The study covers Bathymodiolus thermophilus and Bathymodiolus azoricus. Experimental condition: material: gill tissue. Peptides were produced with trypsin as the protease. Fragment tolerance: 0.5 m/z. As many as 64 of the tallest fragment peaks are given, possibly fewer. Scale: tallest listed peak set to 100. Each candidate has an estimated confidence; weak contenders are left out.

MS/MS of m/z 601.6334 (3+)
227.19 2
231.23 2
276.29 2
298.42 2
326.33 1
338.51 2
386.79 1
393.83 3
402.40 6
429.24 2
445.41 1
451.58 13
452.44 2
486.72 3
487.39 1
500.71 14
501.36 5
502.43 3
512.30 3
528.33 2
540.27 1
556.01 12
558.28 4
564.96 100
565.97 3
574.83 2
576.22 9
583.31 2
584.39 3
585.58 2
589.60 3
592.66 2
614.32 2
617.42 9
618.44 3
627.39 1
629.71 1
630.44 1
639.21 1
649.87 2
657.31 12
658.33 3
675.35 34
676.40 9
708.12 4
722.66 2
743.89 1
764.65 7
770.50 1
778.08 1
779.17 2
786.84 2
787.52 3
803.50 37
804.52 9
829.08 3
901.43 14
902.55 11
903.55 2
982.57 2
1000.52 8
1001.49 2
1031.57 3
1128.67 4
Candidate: MVESEVPEVWDILEK
ID confidence: confident
Also possible: n/a
Chemical formula: C81H127N17O27S
Monoisotopic mass: 1801.8808 Da
Neutral mass: 1801.878 Da
Order taken from the database: M1-V2, E3-E5, D11-I12
Fragment annotation:
227.19 2 n/a
231.23 2 n/a
276.29 2 n/a
298.42 2 n/a
326.33 1 n/a
338.51 2 n/a
386.79 1 n/a
393.83 3 n/a
402.40 6 y6++
429.24 2 b4-H2O
445.41 1 n/a
451.58 13 b8++ or y7++
452.44 2 n/a
486.72 3 n/a
487.39 1 n/a
500.71 14 b9++
501.36 5 n/a
502.43 3 n/a
512.30 3 n/a
528.33 2 n/a
540.27 1 n/a
556.01 12 y9-H2O++
558.28 4 b5-H2O
564.96 100 y9++
565.97 3 n/a
574.83 2 n/a
576.22 9 b5
583.31 2 n/a
584.39 3 n/a
585.58 2 n/a
589.60 3 n/a
592.66 2 n/a
614.32 2 n/a
617.42 9 y5
618.44 3 y5 13C
627.39 1 n/a
629.71 1 n/a
630.44 1 n/a
639.21 1 n/a
649.87 2 n/a
657.31 12 b6-H2O
658.33 3 b6-H2O 13C
675.35 34 b6
676.40 9 b6 13C
708.12 4 b12++
722.66 2 n/a
743.89 1 n/a
764.65 7 b13++
770.50 1 n/a
778.08 1 n/a
779.17 2 n/a
786.84 2 y13++
787.52 3 n/a
803.50 37 y6
804.52 9 y6 13C
829.08 3 b14++
901.43 14 b8
902.55 11 n/a
903.55 2 n/a
982.57 2 b9-H2O
1000.52 8 b9
1001.49 2 b9 13C
1031.57 3 y8
1128.67 4 y9